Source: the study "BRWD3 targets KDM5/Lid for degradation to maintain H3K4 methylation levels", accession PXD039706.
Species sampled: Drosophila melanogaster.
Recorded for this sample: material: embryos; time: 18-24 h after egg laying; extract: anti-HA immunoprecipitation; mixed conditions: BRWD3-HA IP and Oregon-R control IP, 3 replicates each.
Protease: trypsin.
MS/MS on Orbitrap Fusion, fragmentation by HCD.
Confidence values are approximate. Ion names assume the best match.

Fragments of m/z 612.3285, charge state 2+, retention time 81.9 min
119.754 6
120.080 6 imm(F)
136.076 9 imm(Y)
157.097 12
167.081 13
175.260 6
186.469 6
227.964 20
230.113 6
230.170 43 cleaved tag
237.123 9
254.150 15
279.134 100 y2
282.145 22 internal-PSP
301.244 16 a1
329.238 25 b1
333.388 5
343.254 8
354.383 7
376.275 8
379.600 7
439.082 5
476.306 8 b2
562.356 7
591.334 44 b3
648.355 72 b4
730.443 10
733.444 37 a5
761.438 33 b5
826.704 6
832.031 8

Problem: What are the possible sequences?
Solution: (tmt)-VFDGIPSPY
Chance of being right: 0.99
Also possible: n/a

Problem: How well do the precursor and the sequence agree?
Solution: Using the theoretical m/z of 612.3291, one obtains an error of -1.0 ppm.